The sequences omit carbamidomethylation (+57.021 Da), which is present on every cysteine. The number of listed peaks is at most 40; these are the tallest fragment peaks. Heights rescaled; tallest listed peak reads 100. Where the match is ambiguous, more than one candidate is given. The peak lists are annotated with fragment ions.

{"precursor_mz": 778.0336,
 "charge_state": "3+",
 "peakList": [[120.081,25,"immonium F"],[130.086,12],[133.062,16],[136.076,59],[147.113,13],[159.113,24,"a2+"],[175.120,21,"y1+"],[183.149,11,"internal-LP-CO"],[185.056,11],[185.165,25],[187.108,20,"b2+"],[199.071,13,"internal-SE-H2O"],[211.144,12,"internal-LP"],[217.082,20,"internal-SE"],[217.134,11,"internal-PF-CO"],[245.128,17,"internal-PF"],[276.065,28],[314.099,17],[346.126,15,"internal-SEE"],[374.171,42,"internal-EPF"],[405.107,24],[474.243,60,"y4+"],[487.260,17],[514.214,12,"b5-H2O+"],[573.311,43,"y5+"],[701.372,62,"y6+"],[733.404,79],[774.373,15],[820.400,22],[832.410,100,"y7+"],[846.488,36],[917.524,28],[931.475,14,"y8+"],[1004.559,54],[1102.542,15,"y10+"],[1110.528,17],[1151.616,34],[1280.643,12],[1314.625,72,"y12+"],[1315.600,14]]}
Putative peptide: SVSEEPFELPDGNVMQVGNQR
Estimated confidence: 90%
Other candidates: nothing close
Modifications: none | Formula: C98H154N28O36S | Precursor error: -0.5 ppm | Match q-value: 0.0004 | Observed mass: 2331.079 Da

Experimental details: Origin (species): Trypanosoma brucei. Recorded for this sample: material: cells; time: bloodstream form. Proteolytic enzyme: trypsin. Mass spectrometer used: Q Exactive. Where isotope peaks gave a fragment's charge, it was converted to its singly charged m/z.